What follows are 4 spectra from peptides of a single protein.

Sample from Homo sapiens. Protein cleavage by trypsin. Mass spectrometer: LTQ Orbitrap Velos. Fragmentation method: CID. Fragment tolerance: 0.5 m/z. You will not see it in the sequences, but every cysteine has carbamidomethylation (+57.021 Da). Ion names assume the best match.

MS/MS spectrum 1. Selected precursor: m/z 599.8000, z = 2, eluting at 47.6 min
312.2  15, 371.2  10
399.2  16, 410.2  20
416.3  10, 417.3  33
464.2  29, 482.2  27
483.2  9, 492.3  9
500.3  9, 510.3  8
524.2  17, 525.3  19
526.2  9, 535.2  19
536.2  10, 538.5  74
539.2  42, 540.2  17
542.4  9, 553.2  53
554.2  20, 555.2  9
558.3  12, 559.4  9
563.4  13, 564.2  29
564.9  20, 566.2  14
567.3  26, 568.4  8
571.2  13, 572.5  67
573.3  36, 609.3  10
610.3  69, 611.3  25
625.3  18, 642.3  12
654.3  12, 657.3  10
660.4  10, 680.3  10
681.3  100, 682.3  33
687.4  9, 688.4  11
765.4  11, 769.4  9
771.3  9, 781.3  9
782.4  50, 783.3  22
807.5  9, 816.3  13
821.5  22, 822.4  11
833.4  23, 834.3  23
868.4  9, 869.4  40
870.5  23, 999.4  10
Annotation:
- 410.2: y3 +CVK[+4.0251]
- 539.2: y4 +E
- 610.3: y5 +A
- 681.3: y6 +A
- 782.4: y7 +T
- 869.4: y8 +S
- 417.3: b4
- 765.4: y7-NH3
- 312.2: b3-H2O
- 399.2: b4-H2O
- 500.3: b5-H2O
- 571.2: b6-H2O
- 642.3: b7-H2O
- 771.3: b8-H2O
- 540.2: y4 13C
- 611.3: y5 13C
- 682.3: y6 13C
- 783.3: y7 13C
- 870.5: y8 13C
Match: ESLSTAAECVK[+4.0251] [99%]

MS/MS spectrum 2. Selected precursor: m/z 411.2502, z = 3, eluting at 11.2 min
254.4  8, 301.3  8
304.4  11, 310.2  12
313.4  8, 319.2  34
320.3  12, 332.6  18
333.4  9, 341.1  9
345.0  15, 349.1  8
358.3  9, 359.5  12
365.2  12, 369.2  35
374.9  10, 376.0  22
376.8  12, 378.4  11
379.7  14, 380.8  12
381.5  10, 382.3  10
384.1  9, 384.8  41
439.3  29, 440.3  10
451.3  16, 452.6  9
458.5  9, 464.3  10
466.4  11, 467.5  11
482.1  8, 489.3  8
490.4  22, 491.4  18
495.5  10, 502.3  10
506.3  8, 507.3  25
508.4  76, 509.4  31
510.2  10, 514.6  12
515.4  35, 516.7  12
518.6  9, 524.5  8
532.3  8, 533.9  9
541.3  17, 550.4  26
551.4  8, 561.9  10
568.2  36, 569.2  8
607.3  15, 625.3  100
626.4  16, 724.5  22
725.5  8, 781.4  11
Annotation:
- 319.2: y3 +PAK[+4.0251]
- 451.3: y4 +K[+4.0251]
- 508.4: y5 +G
- 310.2: b2 +R[+6.0201]F
- 439.3: b3 +E
- 568.2: b4 +E
- 625.3: b5 +G
- 313.4: b5 2+
- 724.5: b6 +V
- 781.4: b7 +G
- 541.3: b10 2+ +K[+4.0251]PA
- 301.3: y3-H2O
- 532.3: b10-H2O 2+
- 607.3: b5-H2O or y6
- 440.3: b3 13C
- 509.4: y5 13C
- 569.2: b4 13C
- 626.4: b5 13C
- 725.5: b6 13C
Match: R[+6.0201]FEEGVGK[+4.0251]PAK[+4.0251] [99%]

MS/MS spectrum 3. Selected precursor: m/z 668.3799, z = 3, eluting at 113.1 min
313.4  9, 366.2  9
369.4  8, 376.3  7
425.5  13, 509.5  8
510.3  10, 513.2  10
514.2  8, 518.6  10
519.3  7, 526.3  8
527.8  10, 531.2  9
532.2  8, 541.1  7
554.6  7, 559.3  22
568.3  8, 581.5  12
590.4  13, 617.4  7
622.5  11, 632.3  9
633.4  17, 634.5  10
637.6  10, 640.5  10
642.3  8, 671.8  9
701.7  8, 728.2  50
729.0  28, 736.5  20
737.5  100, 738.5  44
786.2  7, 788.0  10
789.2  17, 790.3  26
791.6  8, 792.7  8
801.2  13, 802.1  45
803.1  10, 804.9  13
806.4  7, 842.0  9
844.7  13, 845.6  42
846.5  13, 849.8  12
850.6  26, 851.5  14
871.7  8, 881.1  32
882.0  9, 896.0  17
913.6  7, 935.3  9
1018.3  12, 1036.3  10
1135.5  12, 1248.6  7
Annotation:
- 313.4: y2 +K[+4.0251]R[+6.0201]
- 541.1: y4 +VE
- 640.5: y5 +V
- 737.5: y6 +P
- 369.4: y6 2+
- 850.6: y7 +L
- 526.3: y9 2+ +TV
- 590.4: y10 2+ +E
- 671.8: y11 2+ +Y
- 728.2: y12 2+ +L
- 802.1: y13 2+ +F
- 845.6: y14 2+ +S
- 881.1: y15 2+ +A
- 527.8: b9 2+
- 622.5: y5-H2O
- 531.2: b5-NH3
- 806.4: b7-H2O
- 568.3: b10-H2O 2+
- 1248.6: b11-H2O
- 738.5: y6 13C
- 851.5: y7 13C
Match: QNASFLYETVLPVVEK[+4.0251]R[+6.0201] [99%]

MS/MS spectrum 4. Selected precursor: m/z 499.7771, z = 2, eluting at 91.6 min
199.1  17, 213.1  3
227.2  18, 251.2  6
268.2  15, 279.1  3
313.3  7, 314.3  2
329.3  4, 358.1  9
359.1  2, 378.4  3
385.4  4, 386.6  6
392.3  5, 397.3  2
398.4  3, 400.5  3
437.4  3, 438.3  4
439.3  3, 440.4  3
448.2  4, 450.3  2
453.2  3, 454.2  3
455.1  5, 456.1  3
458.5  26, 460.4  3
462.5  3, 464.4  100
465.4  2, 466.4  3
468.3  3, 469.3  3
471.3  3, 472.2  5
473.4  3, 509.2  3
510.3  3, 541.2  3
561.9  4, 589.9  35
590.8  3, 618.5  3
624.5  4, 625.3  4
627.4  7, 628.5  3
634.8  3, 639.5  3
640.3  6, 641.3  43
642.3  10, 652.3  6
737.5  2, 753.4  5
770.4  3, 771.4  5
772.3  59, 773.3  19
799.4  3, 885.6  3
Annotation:
- 268.2: y2 +SR[+6.0201]
- 397.3: y3 +E
- 641.3: y5 +FP
- 772.3: y6 +M
- 227.2: b2 +LL
- 358.1: b3 +M
- 251.2: y2-NH3
- 199.1: a2
- 359.1: b3 13C
- 642.3: y5 13C
- 773.3: y6 13C
Match: LLMFPESR[+6.0201] [95%]

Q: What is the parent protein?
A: Exocyst complex component 8 (EXOC8, Q8IYI6).

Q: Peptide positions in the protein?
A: LLMFPESR (253-260), ESLSTAAECVK (513-523), QNASFLYETVLPVVEKR (676-692), RFEEGVGKPAK (692-702).

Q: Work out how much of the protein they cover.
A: Sequence coverage: 46/725 residues, 6%.